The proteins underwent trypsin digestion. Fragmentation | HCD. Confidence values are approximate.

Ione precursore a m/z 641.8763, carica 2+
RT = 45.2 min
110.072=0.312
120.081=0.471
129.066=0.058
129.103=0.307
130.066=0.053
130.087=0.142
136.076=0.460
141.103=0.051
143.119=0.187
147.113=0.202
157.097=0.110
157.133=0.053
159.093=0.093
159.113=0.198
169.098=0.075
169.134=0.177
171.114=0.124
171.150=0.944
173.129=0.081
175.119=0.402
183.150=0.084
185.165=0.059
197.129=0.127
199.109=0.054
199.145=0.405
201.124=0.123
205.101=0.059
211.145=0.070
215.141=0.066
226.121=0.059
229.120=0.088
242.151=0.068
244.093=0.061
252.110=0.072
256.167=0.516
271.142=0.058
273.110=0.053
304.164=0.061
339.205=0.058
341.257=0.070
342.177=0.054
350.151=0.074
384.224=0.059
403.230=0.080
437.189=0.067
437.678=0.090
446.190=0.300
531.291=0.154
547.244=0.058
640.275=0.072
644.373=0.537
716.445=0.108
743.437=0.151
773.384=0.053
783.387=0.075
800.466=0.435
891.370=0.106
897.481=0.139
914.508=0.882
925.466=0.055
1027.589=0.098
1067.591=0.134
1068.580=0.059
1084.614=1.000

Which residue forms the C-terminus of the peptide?
Arginine, symbol R.

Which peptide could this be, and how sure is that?
VVGLNGVLQVER (prob. 0.99)

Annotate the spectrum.
129.103 int VG-CO
143.119 int GL-CO
157.097 int VG
171.114 int GL
171.150 a2
175.119 y1
199.145 b2
201.124 int VE-CO
229.120 int VE
242.151 int LQ
256.167 b3
271.142 int NGV
304.164 y2
342.177 int GLNG
384.224 int VGLN
403.230 y3
531.291 y4
644.373 y5
743.437 y6
800.466 y7
897.481 y8-NH3
914.508 y8
1027.589 y9
1067.591 y10-NH3
1084.614 y10

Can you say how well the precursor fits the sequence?
By calculation the m/z is 641.8775, which means an error of -1.9 ppm.

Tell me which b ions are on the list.
b2 and b3.

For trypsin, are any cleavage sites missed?
No site was missed.

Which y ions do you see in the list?
y1, y2, y3, y4, y5, y6, y7, y8, y9 and y10.